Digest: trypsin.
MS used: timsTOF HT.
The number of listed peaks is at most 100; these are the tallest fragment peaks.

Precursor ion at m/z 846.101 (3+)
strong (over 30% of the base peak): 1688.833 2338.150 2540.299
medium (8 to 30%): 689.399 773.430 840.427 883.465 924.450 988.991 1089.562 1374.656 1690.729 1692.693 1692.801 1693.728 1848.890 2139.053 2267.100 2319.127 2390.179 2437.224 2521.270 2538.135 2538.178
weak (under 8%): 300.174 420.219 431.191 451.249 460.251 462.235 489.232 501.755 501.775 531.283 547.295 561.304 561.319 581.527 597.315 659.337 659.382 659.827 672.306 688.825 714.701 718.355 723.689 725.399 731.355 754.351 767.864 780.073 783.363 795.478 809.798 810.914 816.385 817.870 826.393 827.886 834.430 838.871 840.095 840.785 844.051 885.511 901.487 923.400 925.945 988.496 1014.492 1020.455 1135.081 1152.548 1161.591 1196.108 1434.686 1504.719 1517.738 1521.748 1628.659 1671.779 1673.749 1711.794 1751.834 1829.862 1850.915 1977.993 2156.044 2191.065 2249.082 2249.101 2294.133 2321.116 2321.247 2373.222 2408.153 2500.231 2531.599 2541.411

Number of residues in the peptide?
23 residues.

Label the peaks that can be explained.
460.251 → y4
531.283 → y5
659.382 → y6
773.430 → y7
901.487 → y8
451.249 → y8(2+)
501.775 → y9(2+)
1089.562 → y10
659.827 → y12(2+)
1504.719 → y14
826.393 → y15(2+)
924.450 → y17(2+)
988.496 → y18(2+)
2139.053 → y19
2267.100 → y20
2338.150 → y21
2437.224 → y22
561.304 → b5
689.399 → b6
885.511 → b8
2191.065 → b20
2319.127 → b21
2390.179 → b22
817.870 → y15-17(2+)
1829.862 → y17-18
2249.101 → y20-18
2321.116 → y21-17
1517.738 → b14-17
840.095 → prec-18(3+)
840.427 → prec-17(3+)
431.191 → internal STQN
462.235 → internal VAQY
988.991 → y18(2+) iso1

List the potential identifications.
VVAQYKPVFEGNDSTQNKANQAK (prob. 99%)

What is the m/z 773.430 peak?
It is y7 at m/z 773.430: the last 7 residues (NKANQAK), charge 1+.